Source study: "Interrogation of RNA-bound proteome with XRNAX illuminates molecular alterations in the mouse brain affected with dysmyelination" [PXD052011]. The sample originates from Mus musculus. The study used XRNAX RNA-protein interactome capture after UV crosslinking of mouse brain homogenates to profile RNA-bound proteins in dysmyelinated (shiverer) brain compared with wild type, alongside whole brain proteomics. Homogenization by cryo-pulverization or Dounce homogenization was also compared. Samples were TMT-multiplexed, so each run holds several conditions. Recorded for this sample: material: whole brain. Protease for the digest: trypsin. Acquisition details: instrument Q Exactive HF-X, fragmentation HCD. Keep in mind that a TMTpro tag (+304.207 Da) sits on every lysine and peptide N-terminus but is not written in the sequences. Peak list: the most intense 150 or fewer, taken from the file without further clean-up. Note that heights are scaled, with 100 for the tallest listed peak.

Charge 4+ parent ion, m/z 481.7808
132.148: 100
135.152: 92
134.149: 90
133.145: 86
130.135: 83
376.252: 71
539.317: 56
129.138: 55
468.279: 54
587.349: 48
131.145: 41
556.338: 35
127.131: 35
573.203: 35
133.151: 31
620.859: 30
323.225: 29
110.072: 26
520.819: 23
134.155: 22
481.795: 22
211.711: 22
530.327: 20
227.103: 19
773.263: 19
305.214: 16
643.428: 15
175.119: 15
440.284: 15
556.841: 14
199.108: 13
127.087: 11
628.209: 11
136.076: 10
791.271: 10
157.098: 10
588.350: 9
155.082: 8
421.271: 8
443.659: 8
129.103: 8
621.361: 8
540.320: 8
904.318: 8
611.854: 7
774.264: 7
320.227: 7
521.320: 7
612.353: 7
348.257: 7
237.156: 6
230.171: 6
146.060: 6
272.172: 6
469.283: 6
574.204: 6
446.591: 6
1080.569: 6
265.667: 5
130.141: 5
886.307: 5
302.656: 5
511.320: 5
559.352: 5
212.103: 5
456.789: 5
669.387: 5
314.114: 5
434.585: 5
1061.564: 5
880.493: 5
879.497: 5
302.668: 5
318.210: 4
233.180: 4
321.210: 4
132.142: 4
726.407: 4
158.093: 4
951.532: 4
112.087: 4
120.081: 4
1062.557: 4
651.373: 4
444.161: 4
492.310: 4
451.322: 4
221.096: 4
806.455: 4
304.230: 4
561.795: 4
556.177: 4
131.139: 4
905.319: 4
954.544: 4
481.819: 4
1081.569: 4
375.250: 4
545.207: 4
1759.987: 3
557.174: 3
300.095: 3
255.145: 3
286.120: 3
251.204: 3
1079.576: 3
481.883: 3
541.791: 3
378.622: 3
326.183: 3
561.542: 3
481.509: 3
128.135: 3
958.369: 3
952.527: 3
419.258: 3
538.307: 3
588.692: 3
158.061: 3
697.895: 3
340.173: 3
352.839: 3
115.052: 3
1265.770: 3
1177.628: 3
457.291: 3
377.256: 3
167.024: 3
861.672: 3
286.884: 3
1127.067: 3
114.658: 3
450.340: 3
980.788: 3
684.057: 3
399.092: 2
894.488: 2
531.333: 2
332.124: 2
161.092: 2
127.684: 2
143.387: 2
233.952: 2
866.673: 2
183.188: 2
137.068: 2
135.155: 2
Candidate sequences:
  APGGPEAGAAHKPR	0.99
Mods: only the fixed ones
Calculated mass: 1923.0936 Da
Bond coverage: 12 of 13
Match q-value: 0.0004
What each peak is: 110.072 is immonium H; 112.087 is immonium R-NH3; 127.131 is reporter ion; 128.135 is reporter ion; 129.138 is reporter ion; 130.135 is reporter ion; 130.141 is reporter ion; 131.139 is reporter ion; 131.145 is reporter ion; 132.142 is reporter ion; 132.148 is reporter ion; 133.145 is reporter ion; 133.151 is reporter ion; 134.149 is reporter ion; 134.155 is reporter ion; 135.152 is reporter ion; 135.155 is reporter ion; 158.093 is y1-NH3; 175.119 is y1; 212.103 is internal-PGG; 255.145 is y2-NH3; 272.172 is y2; 305.214 is intact tag; 348.257 is a1; 376.252 is b1; 377.256 is b1 13C; 421.271 is y4^2+; 446.591 is y10^3+; 456.789 is y5^2+; 457.291 is y5^2+ 13C; 492.310 is y6^2+; 520.819 is y7^2+; 521.320 is y7^2+ 13C; 530.327 is b3; 531.333 is b3 13C; 556.338 is y8^2+; 556.841 is y8^2+ 13C; 559.352 is a4; 587.349 is b4; 588.350 is b4 13C; 611.854 is y9-H2O^2+; 612.353 is y9-H2O^2+ 13C; 620.859 is y9^2+; 621.361 is y9^2+ 13C; 669.387 is y10^2+; 697.895 is y11^2+; 726.407 is y12^2+